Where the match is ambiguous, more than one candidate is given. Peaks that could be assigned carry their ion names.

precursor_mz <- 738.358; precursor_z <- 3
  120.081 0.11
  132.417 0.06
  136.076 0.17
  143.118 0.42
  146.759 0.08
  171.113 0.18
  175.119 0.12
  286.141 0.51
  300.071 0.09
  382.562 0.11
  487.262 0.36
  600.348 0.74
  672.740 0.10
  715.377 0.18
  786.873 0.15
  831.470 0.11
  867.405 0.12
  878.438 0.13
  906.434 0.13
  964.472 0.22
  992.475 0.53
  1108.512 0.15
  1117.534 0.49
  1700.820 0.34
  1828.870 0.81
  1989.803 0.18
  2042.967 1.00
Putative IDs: none found

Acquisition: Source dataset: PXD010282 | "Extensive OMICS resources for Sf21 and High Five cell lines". The study's record names Spodoptera frugiperda and Trichoplusia ni. Proteins were digested with trypsin. The software merged each recognised isotope cluster into one peak at charge 1.